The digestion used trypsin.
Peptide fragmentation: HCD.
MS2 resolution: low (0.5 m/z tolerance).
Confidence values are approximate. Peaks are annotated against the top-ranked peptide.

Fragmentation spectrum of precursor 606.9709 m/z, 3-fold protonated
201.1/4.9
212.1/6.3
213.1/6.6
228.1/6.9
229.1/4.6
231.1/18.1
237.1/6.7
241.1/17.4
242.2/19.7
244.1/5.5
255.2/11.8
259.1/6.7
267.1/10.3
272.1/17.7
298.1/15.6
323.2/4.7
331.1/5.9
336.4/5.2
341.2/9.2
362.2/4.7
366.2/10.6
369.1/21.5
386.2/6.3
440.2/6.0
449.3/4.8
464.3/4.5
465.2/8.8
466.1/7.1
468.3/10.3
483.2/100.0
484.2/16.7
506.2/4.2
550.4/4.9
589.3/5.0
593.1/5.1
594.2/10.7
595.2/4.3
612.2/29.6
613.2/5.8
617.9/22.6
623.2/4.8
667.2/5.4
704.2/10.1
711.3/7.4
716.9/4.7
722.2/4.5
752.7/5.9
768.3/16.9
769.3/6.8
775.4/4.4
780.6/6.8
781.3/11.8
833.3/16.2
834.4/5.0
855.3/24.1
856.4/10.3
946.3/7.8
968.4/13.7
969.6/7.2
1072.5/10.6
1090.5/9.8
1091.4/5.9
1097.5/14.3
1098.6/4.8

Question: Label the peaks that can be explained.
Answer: {"y2 +PR": 272.1, "y3 +N": 386.2, "y4 +P": 483.2, "y4++": 242.2, "y5 +E": 612.2, "y6 +V": 711.3, "y7 +G": 768.3, "y8 +S": 855.3, "y9 +L": 968.4, "y10 +E": 1097.5, "y11++ +H": 617.9, "y12++ +V": 667.2, "y13++ +V": 716.9, "y15++ +GA": 781.3, "b2 +EE": 259.1, "b7": 722.2, "y4-H2O": 465.2, "y5-H2O": 594.2, "b7-H2O": 704.2, "b8-H2O": 833.3, "b11-H2O": 1090.5, "a2": 231.1, "y3-NH3 or b4-H2O": 369.1, "y4 isotope": 484.2, "y5 isotope": 613.2, "y7 isotope": 769.3, "b8-H2O isotope": 834.4, "y8 isotope": 856.4, "y9 isotope": 969.6, "b11-H2O isotope": 1091.4, "y10 isotope": 1098.6}

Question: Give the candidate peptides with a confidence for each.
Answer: EEGAVVHELSGVEPNPR (prob. 99%)

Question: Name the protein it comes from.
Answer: Probable NADH-dependent butanol dehydrogenase 2 (yugK, O05240), residues 57 to 73.

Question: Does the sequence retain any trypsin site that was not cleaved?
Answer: No, none.